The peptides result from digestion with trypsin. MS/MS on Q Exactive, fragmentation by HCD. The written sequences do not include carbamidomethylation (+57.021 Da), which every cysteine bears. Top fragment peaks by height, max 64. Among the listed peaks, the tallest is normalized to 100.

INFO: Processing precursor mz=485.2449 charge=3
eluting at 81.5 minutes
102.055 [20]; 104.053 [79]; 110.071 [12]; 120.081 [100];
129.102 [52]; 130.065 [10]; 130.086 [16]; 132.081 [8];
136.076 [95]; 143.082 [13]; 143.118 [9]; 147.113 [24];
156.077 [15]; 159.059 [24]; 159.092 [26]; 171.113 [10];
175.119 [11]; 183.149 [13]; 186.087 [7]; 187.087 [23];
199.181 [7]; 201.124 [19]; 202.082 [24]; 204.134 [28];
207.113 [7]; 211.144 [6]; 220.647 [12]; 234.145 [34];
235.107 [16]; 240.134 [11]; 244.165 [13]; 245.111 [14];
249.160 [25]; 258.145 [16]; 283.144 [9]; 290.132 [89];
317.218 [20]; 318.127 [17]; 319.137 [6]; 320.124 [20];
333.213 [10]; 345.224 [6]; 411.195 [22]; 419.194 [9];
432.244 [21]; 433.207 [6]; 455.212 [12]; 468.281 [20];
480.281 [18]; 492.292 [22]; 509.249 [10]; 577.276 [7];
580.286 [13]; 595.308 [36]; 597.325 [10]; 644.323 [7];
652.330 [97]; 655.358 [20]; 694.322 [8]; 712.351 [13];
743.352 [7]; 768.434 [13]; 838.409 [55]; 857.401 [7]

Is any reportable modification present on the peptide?
None to report.

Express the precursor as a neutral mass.
By the relation M = (m/z − 1.00728) × 3, M is 1452.713 Da.

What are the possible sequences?
KEPIEDFYDIGK (0.99)

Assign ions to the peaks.
102.06 (Imm-E), 120.08 (Imm-F), 129.10 (y1-H2O), 130.09 (y1-NH3), 136.08 (Imm-Y), 147.11 (y1), 204.13 (y2), 240.13 (b2-H2O), 258.15 (b2), 317.22 (y3), 432.24 (y4), 455.21 (internal-PIED), 468.28 (b4), 595.31 (y5), 597.33 (b5), 712.35 (b6), 857.40 (y7)

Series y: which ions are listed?
y1, y2, y3, y4, y5 and y7.